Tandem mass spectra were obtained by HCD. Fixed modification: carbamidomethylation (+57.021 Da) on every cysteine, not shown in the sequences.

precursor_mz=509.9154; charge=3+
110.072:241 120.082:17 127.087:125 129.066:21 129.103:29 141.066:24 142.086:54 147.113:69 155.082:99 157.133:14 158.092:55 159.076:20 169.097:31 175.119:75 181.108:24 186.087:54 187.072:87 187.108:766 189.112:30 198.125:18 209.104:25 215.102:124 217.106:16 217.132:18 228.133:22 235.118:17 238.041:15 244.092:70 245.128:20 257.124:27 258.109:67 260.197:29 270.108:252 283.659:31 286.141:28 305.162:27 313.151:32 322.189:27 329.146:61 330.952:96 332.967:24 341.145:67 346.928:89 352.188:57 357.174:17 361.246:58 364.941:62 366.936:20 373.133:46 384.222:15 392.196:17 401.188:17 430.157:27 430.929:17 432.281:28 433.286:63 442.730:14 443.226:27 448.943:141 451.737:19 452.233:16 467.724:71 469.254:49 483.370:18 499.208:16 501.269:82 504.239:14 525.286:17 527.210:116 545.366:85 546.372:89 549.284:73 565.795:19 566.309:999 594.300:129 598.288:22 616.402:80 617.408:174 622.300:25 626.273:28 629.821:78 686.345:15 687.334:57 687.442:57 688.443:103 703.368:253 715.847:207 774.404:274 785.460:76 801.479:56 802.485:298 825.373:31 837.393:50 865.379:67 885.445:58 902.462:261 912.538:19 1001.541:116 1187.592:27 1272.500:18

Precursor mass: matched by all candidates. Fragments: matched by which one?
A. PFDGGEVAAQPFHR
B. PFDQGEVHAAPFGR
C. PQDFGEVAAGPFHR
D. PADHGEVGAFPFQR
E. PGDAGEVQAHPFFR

Answer: E
Matches (b and y ions) = 3 for A, 3 for B, 5 for C, 3 for D and 24 for E.

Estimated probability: 99%
Fragment annotation: immonium H 110.072, immonium F 120.082, a_2 127.087, internal AG 129.066, b_2 155.082, y_1-NH3 158.092, internal DA-CO 159.076, y_1 175.119, internal AH-CO 181.108, internal DA 187.072, internal AH 209.104, internal PF-CO 217.132, internal VQ 228.133, internal HP 235.118, internal GDA 244.092, internal PF 245.128, internal AGE 258.109, b_3 270.108, y_4++ 283.659, internal GEV 286.141, y_2-NH3 305.162, a_4 313.151, y_2 322.189, b_4 341.145, y_5++ 352.188, internal EVQ 357.174, internal DAGE 373.133, internal PFF 392.196, y_7-NH3++ 443.226, y_7++ 451.737, y_3-NH3 452.233, y_3 469.254, y_8++ 501.269, p-NH3+++ 504.239, b_6 527.210, y_4-NH3 549.284, y_9++ 565.795, y_4 566.309, y_10++ 594.300, b_7 626.273, y_11++ 629.821, y_5-NH3 686.345, y_12++ 687.334, y_5 703.368, y_13++ 715.847, y_6 774.404, b_9 825.373, y_7-NH3 885.445, y_7 902.462, y_8 1001.541, y_10 1187.592